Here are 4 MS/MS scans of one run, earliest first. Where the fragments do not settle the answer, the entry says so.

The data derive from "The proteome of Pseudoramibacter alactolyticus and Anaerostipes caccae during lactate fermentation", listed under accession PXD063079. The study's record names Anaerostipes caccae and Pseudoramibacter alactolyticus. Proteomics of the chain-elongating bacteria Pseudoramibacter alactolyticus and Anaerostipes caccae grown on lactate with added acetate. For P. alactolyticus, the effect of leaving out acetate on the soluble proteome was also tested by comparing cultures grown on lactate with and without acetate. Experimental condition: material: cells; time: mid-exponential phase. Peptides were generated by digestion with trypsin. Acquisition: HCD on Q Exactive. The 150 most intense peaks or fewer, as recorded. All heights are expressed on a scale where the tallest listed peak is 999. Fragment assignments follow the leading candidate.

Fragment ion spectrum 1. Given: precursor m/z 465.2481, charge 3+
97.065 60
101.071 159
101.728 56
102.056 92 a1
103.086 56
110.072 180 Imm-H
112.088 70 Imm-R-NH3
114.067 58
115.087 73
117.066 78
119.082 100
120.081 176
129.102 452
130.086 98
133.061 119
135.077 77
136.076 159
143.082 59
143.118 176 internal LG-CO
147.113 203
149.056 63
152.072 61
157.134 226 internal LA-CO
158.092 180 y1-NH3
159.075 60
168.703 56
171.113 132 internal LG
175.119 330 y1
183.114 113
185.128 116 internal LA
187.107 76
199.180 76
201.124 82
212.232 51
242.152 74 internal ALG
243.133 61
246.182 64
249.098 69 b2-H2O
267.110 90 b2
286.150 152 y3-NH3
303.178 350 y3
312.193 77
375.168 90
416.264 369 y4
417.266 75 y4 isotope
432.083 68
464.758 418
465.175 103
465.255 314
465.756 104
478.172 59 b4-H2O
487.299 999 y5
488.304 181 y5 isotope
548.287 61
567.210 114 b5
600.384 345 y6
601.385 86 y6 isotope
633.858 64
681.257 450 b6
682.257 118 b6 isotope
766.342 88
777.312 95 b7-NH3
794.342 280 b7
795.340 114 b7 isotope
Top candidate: EHNN(+0.98)ANILALGAR
Probability correct: 0.50
Runners-up: EHN(+0.98)NANILALGAR (confidence 0.40); EHNNAN(+0.98)ILALGAR (confidence 0.10)
Too few site-determining ions to place the modification firmly.

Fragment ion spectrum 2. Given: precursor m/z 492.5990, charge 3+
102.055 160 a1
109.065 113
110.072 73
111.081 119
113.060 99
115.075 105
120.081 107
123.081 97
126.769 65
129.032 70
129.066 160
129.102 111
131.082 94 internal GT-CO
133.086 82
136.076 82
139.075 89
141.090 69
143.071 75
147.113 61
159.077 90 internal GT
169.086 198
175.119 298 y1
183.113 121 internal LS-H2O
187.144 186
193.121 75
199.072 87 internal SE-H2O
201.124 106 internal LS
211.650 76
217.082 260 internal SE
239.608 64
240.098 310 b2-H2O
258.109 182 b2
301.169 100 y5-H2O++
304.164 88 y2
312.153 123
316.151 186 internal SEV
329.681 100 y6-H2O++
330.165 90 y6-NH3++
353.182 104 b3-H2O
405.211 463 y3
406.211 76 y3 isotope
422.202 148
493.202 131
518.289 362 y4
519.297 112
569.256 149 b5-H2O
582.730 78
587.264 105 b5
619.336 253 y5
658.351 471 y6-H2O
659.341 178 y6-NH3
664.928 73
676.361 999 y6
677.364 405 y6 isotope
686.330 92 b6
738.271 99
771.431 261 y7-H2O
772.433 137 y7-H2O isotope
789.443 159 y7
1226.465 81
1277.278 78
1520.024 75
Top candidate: EQLSEVLGTLTER isolated at M+1
Probability correct: 0.99
Runners-up: none

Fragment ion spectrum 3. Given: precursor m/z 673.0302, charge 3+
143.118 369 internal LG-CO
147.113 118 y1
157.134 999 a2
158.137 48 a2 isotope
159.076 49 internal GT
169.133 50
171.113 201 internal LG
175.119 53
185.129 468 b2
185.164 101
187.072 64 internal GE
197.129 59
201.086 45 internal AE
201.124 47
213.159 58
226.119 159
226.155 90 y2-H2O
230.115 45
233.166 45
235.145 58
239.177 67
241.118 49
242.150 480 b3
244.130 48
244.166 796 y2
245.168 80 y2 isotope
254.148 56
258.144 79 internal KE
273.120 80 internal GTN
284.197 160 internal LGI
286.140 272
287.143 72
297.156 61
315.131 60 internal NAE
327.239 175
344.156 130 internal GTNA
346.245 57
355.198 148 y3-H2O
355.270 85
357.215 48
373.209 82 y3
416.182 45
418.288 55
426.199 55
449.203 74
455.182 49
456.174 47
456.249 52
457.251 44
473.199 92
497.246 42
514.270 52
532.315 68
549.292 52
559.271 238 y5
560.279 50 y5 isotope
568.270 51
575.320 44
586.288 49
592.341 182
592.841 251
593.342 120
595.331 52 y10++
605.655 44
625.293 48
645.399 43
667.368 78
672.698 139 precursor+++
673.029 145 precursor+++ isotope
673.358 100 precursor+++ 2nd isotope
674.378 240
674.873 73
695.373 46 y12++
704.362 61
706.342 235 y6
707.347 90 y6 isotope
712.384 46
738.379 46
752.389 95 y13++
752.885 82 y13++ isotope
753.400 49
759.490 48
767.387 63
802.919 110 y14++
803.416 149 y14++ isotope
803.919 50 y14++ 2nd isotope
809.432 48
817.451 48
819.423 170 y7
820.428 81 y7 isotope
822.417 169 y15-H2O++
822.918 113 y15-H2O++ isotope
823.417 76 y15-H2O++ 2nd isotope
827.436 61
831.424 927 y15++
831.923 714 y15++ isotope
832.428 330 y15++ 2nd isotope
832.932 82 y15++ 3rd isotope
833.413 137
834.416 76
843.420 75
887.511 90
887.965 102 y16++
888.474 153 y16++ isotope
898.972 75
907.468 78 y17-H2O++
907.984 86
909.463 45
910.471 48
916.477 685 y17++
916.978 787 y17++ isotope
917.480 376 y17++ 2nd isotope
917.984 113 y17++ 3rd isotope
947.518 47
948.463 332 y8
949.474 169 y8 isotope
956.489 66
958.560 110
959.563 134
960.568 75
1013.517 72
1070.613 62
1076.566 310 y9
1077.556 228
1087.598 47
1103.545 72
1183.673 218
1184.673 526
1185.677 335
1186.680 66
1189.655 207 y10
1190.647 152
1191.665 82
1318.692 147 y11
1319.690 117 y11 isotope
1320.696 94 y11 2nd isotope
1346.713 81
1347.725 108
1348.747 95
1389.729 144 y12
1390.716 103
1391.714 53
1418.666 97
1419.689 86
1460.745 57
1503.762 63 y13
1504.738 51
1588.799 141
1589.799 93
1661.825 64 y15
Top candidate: ALGIGTNAEIKELFGEEPK isolated at M+1
Probability correct: 0.99
Runners-up: none

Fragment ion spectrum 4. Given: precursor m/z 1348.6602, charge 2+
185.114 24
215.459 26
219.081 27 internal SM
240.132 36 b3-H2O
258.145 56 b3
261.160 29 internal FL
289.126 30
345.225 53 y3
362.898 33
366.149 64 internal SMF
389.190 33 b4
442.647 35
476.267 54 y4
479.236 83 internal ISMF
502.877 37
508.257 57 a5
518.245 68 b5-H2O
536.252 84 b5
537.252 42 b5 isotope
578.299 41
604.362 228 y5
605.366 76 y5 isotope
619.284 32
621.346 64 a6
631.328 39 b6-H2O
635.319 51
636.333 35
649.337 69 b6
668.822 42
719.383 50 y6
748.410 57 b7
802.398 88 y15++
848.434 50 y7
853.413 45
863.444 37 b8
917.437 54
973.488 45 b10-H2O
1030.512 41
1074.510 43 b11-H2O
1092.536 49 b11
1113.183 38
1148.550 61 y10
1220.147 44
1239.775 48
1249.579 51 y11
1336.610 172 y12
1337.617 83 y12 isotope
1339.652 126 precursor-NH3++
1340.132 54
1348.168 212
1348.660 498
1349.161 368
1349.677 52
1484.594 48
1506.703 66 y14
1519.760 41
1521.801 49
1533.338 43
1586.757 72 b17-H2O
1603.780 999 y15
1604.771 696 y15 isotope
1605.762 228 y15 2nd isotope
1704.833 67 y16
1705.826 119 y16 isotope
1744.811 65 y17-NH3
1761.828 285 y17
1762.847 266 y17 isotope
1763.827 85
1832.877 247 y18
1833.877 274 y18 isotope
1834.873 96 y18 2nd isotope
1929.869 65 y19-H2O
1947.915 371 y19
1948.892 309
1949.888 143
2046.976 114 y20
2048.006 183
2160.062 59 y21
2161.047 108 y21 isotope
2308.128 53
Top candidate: GISMFLVDAGTPGLSTGNEEDKMGIR isolated at M+1
Probability correct: 0.99
Runners-up: none